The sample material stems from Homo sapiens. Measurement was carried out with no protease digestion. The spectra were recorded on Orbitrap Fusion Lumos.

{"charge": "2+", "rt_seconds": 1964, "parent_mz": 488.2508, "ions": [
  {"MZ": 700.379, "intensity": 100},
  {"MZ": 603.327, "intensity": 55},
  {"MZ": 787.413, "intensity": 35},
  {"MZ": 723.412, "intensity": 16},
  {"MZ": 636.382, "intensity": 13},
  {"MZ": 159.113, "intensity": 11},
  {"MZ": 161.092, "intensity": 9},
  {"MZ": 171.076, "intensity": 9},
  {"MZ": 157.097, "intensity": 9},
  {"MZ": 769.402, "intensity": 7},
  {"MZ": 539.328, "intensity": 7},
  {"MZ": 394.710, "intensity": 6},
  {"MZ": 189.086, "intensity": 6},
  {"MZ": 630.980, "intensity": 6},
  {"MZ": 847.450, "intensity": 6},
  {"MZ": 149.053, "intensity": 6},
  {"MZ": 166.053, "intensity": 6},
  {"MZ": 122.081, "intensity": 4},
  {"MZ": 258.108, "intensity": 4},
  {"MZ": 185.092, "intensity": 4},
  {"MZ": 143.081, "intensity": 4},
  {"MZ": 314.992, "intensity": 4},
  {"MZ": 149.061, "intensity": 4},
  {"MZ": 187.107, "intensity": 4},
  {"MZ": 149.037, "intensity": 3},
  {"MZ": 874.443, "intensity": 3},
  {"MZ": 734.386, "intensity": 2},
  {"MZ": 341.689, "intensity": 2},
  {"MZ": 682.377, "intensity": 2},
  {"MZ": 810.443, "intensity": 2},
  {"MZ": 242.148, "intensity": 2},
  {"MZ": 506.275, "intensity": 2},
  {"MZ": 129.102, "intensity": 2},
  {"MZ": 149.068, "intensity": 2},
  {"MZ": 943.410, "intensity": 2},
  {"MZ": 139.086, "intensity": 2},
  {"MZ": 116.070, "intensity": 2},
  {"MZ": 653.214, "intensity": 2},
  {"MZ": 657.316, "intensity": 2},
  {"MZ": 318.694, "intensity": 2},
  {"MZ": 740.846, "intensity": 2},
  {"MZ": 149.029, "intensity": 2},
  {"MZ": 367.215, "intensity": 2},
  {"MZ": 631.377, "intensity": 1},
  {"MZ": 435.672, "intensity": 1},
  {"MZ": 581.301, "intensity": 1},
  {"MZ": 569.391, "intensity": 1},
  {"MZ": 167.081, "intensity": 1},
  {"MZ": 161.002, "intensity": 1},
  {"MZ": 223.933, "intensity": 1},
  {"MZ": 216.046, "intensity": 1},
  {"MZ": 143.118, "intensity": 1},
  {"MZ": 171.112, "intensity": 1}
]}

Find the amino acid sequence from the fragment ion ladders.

The precursor ion (m/z 488.2508, charge 2+) has a neutral mass of 974.487 Da.

y ions in order from the C-terminus, measured from water plus a proton (19.018):
y1 166.053: +147.035 = M(+15.99)
y ion 506.275: +340.222 = an unread stretch
y ion 603.327: +97.052 = P
y ion 700.379: +97.052 = P
y ion 787.413: +87.034 = S
y ion 874.443: +87.030 = S
Difference between MH+ and the last y ion: 101.05 = T

b ladder, read from the N-terminal end, beginning with a proton (1.007):
b2 189.086: +188.079 = tentatively G + M, or S + T, order unknown
b ion 810.443: +621.357 = an unread stretch
Remaining mass between the last b ion and MH+ - H2O: 147.04 = M(+15.99)

The steps fix TSSPP<340.222>M[Oxidation], where a mass stands for residues that they leave open.

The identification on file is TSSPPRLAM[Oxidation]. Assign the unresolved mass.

Gap 340.222 -> RLA (340.222)
Its calculated mass is 974.486 Da, and the precursor gives 974.487.

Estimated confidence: 99%
Peak annotations:
166.053: y1
506.275: y4
603.327: y5
700.379: y6
787.413: y7
874.443: y8
189.086: b2
810.443: b8
539.328: y5-CH4SO
636.382: y6-CH4SO
723.412: y7-CH4SO
769.402: y7-H2O
171.076: b2-H2O
258.108: b3-H2O
161.092: a2
157.097: int SP-CO
167.081: int SP-H2O
185.092: int SP